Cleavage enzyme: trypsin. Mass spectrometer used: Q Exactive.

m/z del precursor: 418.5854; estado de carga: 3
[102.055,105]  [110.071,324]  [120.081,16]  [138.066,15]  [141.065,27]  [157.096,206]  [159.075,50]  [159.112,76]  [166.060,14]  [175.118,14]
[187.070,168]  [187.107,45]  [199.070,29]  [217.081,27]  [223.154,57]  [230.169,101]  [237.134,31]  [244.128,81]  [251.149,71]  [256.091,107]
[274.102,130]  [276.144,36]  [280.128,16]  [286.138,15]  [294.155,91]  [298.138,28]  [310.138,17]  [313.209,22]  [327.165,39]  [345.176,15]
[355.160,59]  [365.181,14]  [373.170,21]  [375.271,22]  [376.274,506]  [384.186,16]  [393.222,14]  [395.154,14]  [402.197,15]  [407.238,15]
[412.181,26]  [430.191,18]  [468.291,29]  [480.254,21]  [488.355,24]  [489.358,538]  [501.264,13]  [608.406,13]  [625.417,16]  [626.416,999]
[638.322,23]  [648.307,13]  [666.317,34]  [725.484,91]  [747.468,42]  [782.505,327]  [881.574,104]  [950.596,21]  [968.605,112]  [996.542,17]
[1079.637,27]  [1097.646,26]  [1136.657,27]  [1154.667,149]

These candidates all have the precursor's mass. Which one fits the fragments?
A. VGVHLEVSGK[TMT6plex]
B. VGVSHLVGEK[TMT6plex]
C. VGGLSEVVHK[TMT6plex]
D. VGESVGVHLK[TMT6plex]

Chosen: D (VGESVGVHLK[TMT6plex]). Match counts for b and y ions: 5 for A, 5 for B, 4 for C and 12 for D.

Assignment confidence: 0.99
Assigned peaks: 102.055: immonium E, 110.071: immonium H, 157.096: b2, 159.075: internal GE-CO, 159.112: internal SV-CO, 187.070: internal GE, 187.107: internal SV, 199.070: internal ES-H2O, 217.081: internal ES, 223.154: internal HL-CO, 230.169: whole tag, 237.134: internal VH, 244.128: internal SVG, 251.149: internal HL, 256.091: internal GES-H2O, 274.102: internal GES, 286.138: b3, 294.155: internal GVH, 345.176: a4, 355.160: b4-H2O, 373.170: b4, 376.274: y1, 393.222: internal VGVH, 407.238: internal GVHL, 489.358: y2, 608.406: y3-H2O, 626.416: y3, 725.484: y4, 782.505: y5, 881.574: y6, 950.596: y7-H2O, 968.605: y7, 1079.637: y8-H2O, 1097.646: y8, 1136.657: y9-H2O, 1154.667: y9